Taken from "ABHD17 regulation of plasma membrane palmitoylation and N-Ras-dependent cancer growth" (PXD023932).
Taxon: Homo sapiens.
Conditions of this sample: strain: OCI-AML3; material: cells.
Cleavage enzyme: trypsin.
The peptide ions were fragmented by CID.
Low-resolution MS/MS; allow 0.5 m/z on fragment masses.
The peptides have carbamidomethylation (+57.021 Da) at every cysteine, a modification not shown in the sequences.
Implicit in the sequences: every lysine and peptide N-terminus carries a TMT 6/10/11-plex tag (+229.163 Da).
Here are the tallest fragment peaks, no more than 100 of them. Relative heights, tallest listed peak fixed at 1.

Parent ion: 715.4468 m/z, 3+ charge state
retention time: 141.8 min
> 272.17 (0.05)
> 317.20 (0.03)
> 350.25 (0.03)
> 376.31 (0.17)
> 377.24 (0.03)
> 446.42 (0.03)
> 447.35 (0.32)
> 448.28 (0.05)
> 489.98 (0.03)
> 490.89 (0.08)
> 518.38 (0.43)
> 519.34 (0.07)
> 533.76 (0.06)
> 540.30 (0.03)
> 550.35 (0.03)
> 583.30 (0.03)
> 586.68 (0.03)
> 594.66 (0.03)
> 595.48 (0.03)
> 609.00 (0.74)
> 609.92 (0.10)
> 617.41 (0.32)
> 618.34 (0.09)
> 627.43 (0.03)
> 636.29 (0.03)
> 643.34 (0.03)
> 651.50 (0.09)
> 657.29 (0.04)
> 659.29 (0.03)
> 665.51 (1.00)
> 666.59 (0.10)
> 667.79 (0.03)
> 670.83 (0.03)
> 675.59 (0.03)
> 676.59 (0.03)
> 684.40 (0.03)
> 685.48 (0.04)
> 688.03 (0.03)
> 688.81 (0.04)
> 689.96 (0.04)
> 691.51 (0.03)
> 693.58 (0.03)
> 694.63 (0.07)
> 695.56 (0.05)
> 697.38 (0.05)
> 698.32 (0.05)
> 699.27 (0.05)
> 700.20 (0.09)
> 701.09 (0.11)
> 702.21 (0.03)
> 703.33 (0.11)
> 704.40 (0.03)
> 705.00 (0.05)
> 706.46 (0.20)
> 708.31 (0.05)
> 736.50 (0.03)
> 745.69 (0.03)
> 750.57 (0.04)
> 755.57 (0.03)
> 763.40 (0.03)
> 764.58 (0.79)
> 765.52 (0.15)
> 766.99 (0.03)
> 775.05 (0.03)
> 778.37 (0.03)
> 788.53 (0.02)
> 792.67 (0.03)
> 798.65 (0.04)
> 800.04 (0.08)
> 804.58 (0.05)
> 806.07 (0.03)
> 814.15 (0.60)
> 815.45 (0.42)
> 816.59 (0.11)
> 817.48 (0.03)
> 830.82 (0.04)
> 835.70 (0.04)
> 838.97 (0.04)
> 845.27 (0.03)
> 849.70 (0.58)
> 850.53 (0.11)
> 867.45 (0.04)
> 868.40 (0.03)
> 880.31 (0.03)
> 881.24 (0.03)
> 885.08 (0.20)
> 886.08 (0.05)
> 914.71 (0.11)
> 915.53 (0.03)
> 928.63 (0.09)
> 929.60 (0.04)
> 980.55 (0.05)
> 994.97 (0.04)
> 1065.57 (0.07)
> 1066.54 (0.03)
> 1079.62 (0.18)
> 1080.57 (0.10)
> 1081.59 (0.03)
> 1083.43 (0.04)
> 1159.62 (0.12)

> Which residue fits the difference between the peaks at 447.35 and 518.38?
Here the gap is 71.03, a match for alanine (A) with its residue mass of 71.04.

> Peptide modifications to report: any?
The answer is no.

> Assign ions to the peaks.
b1 at 317.20, y1 at 376.31, y1 isotope at 377.24, y2 at 447.35, y2 isotope at 448.28, b8 2+ at 490.89, y3 at 518.38, y3 isotope at 519.34, b10 2+ at 609.00, y4 at 617.41, y4 isotope at 618.34, b11 2+ at 665.51, b13 2+ at 764.58, y13 2+ at 766.99, b14 2+ at 814.15, y6 at 815.45, y6 isotope at 816.59, b15 2+ at 849.70, b7 at 867.45, b7 isotope at 868.40, b16 2+ at 885.08, y16 2+ at 914.71, y7 at 928.63, y7 isotope at 929.60, b8 at 980.55, b9 at 1079.62, b9 isotope at 1080.57

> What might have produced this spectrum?
SPPTPTGLVHLVVVAAK
Match probability: 99%

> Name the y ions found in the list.
y1, y2, y3, y4, y6, y7, y13 and y16.

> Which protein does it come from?
Uncharacterized protein KIAA2013 (KIAA2013, Q8IYS2), residues 251 to 267.

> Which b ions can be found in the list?
b1, b7, b8, b9, b10, b11, b13, b14, b15 and b16.